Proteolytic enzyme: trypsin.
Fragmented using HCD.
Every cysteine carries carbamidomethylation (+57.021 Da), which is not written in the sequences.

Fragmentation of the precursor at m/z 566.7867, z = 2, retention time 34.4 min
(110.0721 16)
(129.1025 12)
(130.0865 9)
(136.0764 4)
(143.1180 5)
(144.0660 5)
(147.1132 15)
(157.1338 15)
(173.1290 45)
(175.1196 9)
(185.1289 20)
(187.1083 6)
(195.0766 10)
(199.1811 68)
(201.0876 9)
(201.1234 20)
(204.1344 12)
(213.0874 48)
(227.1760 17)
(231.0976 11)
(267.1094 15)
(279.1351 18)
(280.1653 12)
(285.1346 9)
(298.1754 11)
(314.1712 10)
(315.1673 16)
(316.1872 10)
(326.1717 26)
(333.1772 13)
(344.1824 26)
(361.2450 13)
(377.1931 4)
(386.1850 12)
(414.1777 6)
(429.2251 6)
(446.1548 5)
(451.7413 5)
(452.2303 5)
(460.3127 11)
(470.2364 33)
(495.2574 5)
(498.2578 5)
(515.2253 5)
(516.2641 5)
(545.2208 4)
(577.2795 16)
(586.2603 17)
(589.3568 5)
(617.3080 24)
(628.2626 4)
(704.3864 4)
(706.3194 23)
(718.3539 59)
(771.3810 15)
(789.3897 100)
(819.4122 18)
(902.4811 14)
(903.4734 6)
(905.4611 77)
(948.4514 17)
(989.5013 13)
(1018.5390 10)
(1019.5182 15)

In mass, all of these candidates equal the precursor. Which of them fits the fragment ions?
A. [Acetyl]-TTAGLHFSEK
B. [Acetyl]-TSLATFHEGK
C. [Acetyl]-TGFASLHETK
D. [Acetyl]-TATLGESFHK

[Acetyl]-TSLATFHEGK, option B. The b and y ions that match come to 4 for A, 15 for B, 6 for C and 4 for D.

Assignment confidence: 0.99
Fragment annotation: {"y1+": 147.1132, "y2+": 204.1344, "y3+": 333.1772, "y4+": 470.2364, "y5+": 617.3080, "y6+": 718.3539, "y7+": 789.3897, "y8+": 902.4811, "y8++": 451.7413, "y9+": 989.5013, "y9++": 495.2574, "b1+": 144.0660, "b2+": 231.0976, "b3+": 344.1824, "b5+": 516.2641, "y1-H2O+": 129.1025, "y1-NH3+": 130.0865, "y2-NH3+": 187.1083, "y3-H2O+": 315.1673, "y4-H2O+": 452.2303, "y7-H2O+": 771.3810, "b2-H2O+": 213.0874, "b3-H2O+": 326.1717, "b5-H2O+": 498.2578, "a3+": 316.1872, "internal-LA-CO": 157.1338, "internal-SL-CO": 173.1290, "internal-LA": 185.1289, "internal-SL": 201.1234, "internal-HE": 267.1094, "internal-FH": 285.1346, "internal-TFH": 386.1850, "internal-FHE": 414.1777, "internal-TFHE": 515.2253, "imm(H)": 110.0721}